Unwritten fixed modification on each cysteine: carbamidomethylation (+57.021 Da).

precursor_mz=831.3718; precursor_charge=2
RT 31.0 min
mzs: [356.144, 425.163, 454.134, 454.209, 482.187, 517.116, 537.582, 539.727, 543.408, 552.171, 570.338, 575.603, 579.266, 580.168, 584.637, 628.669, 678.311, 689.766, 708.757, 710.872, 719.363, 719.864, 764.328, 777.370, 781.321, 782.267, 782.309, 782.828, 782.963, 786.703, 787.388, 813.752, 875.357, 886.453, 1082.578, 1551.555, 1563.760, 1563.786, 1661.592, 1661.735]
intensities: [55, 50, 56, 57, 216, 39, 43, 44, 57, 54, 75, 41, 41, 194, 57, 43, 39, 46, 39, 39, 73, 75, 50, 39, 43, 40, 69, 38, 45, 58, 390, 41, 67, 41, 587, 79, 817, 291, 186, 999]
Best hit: GS[+79.9663]PEEPVVGCPLGQR
How sure: 0.90
Modifications: phosphorylation on S2
Chemical formula: C66H109N20O26PS
Calculated monoisotopic mass: 1660.7280 Da
Explained intensity: 55%
Bond coverage: 5 of 14
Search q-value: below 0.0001
Source protein: PWWP domain-containing DNA repair factor 3A (PWWP3A, Q2TAK8)
Organism: Homo sapiens
Stretches of unproven order: G1-S2, P3-E5, P6-V7, G9-C10, P11-R15
Fragment matches:
parent+ 1661.735
y10+ 1082.578
y7+ 787.388
b5-H3PO4+ 482.187
b5+ 580.168
y5+ 570.338
y13++ M+1 719.864
y13++ 719.363
b8+ 875.357
int. PEE 356.144
a5+ 552.171
y8+ 886.453
b7-H3PO4+ 678.311
b8-H3PO4+ 777.370

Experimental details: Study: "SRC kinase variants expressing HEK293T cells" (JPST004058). Source organism: Homo sapiens. Lysate digested with EasyPep Mini kit; phosphopeptides enriched with High-Select TiO2 kit; LC-MS/MS. Enzymatic digestion was performed using trypsin.